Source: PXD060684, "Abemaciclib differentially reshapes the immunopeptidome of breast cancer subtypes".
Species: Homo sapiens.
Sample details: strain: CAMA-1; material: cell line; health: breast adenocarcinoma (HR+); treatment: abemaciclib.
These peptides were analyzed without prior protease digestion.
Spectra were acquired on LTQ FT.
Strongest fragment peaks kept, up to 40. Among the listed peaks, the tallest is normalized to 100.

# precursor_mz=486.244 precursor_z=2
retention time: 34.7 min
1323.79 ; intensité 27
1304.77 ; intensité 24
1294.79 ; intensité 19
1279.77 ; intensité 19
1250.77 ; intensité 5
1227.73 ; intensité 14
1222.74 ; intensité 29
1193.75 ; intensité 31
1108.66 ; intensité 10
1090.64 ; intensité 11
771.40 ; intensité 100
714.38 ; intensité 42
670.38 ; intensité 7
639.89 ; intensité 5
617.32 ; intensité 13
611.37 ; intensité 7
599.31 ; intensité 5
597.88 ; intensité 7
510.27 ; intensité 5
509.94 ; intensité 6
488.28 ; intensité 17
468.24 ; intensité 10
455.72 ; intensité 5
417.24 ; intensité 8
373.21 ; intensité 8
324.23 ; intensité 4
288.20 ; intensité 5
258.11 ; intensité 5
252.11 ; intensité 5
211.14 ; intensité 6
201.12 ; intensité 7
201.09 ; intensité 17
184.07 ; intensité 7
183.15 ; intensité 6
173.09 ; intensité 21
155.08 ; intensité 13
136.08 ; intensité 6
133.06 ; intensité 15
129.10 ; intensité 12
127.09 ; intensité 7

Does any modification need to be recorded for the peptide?
No, none.

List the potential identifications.
1) AEGPEAERL (0.99)

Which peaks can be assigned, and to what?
[(288.20, "y(2)"), (417.24, "y(3)"), (488.28, "y(4)"), (617.32, "y(5)"), (714.38, "y(6)"), (771.40, "y(7)"), (201.09, "b(2)"), (258.11, "b(3)"), (599.31, "y(5)-H2O"), (173.09, "a(2)"), (127.09, "GP-CO internal"), (155.08, "GP internal")]

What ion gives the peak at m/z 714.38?
The m/z 714.38 peak is y(6), meaning the last 6 residues (PEAERL), charge 1+.